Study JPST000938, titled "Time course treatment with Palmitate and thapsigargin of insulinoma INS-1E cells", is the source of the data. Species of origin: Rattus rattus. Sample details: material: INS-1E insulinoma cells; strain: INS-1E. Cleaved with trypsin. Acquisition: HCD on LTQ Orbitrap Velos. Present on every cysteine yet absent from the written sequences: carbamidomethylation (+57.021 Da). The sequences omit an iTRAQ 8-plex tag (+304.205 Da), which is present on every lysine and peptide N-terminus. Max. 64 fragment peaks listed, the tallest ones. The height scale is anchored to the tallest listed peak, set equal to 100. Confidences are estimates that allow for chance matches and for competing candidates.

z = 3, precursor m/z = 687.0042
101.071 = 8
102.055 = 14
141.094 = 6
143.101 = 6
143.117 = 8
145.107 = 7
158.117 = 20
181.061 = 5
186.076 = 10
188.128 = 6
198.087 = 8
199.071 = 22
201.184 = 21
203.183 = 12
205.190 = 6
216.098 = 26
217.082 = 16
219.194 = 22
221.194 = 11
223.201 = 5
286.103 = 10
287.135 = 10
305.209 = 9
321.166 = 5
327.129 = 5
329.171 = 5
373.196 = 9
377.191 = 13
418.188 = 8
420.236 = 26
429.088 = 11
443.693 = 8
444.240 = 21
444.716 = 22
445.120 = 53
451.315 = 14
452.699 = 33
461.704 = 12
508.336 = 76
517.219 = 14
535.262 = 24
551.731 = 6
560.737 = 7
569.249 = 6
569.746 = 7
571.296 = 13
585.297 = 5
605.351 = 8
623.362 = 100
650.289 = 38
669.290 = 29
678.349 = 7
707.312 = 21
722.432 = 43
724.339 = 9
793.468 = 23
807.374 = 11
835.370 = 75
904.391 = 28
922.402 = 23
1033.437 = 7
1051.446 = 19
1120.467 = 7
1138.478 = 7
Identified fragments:
m/z 451.315: y1+
m/z 508.336: y2+
m/z 623.362: y3+
m/z 722.432: y4+
m/z 793.468: y5+
m/z 420.236: b1+
m/z 535.262: b2+
m/z 650.289: b3+
m/z 707.312: b4+
m/z 835.370: b5+
m/z 922.402: b6+
m/z 1051.446: b7+
m/z 1138.478: b8+
m/z 605.351: y3-H2O+
m/z 904.391: b6-H2O+
m/z 1033.437: b7-H2O+
m/z 1120.467: b8-H2O+
m/z 807.374: a5+
m/z 198.087: int. QS-H2O
m/z 199.071: int. SE-H2O
m/z 216.098: int. QS
m/z 217.082: int. SE
m/z 287.135: int. SQA
m/z 101.071: immonium Q
m/z 102.055: immonium E
m/z 305.209: cleaved tag
Ranking:
1) DDDGQSESQAVN[Deamidated]GK [0.99]
PTMs: deamidation on N12; Elemental formula: C69[13C]14H135N23[15N]2O35; Precursor mass error: -2.7 ppm; Backbone bonds with an ion: 13 of 13; Source protein: Chromogranin-A (Chga, P10354); Precursor neutral mass: 2057.991 Da; Order not fixed by the main ion series: none